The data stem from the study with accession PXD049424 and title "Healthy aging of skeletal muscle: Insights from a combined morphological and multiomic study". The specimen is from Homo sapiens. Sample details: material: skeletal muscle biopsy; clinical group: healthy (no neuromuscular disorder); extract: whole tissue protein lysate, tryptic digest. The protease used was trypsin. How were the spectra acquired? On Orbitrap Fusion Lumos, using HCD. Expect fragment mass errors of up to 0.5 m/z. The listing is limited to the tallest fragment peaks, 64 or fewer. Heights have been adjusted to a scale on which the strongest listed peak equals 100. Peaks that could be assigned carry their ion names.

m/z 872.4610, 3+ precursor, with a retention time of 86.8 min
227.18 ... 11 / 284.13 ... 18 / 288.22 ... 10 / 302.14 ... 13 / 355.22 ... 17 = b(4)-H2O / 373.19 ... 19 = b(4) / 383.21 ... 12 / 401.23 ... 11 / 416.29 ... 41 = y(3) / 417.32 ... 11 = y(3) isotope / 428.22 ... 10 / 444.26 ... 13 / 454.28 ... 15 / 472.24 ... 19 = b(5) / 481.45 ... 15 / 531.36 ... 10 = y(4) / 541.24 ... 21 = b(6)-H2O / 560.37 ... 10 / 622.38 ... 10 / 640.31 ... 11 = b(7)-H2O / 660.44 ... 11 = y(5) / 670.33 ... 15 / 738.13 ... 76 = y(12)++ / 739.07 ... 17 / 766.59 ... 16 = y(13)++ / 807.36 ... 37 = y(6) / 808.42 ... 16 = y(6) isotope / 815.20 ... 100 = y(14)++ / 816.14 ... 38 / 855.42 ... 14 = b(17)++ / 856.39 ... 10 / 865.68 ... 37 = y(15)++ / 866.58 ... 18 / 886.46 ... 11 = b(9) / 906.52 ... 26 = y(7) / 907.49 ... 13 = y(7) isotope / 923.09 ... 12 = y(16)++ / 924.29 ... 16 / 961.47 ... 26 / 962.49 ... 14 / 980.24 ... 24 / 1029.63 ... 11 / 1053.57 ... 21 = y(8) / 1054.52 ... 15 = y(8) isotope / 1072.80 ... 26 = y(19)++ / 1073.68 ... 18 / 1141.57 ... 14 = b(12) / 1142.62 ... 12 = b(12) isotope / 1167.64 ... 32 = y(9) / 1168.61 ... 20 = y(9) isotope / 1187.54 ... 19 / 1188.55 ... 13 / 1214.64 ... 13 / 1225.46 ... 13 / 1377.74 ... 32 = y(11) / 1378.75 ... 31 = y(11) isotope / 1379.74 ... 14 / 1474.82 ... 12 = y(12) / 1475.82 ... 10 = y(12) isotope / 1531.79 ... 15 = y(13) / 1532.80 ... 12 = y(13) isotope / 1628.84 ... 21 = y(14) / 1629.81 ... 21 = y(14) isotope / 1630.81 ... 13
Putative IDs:
- APCTVSVLDTPGPPINFVFEDIRK 99%
Calculated mass: 2614.3465 Da
Error: +5.6 ppm
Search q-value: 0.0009
Protein: Titin (TTN, Q8WZ42)
Residues: 15719-15742
Stretches of unproven order: A1-T4, S6-L8, P14-I15, I22-K24